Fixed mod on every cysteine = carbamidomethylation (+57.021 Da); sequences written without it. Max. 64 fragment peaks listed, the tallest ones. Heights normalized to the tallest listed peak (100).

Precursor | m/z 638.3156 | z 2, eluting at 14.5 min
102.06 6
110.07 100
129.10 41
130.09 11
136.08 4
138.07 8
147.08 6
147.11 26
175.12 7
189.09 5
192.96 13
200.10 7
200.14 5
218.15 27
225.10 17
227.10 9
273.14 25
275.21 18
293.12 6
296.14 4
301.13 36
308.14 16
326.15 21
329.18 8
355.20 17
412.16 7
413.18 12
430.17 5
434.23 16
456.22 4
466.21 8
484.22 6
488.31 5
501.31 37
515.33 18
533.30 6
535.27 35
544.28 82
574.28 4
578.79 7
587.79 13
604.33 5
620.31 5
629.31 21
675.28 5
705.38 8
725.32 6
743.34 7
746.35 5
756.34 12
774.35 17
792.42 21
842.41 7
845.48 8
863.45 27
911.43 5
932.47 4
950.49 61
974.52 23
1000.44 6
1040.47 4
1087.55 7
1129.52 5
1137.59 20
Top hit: TSHSASTAVSEAK 99%
Calculated mass: 1274.6103 Da
Share of listed intensity explained: 67%
Backbone bonds with an ion: 11 of 12
Protein match: Mucin-21 (MUC21, Q5SSG8)
Location: 458-470
Precursor neutral mass: 1274.617 Da
Residues whose order the peaks leave open: S10-E11
Explained peaks: 102.06 [immonium E], 110.07 [immonium H], 129.10 [y(1)-H2O], 130.09 [y(1)-NH3], 147.11 [y(1)], 189.09 [b(2)], 200.14 [y(2)-H2O], 218.15 [y(2)], 225.10 [int(SH)], 296.14 [int(HSA)], 308.14 [b(3)-H2O], 326.15 [b(3)], 329.18 [y(3)-H2O], 413.18 [b(4)], 434.23 [y(4)], 456.22 [b(10)-H2O++], 466.21 [b(5)-H2O], 484.22 [b(5)], 533.30 [y(5)], 535.27 [y(11)-H2O++], 544.28 [y(11)++], 578.79 [y(12)-H2O++], 587.79 [y(12)++], 604.33 [y(6)], 629.31 [precursor-H2O++], 705.38 [y(7)], 725.32 [b(8)-H2O], 743.34 [b(8)], 792.42 [y(8)], 842.41 [b(9)], 863.45 [y(9)], 911.43 [b(10)-H2O], 932.47 [y(10)-H2O], 950.49 [y(10)], 1040.47 [b(11)-H2O], 1087.55 [y(11)], 1129.52 [b(12)]

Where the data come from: The sample was sourced from Homo sapiens. Sample details: material: saliva; clinical group: healthy; fraction: 5. Fragmentation mode: HCD.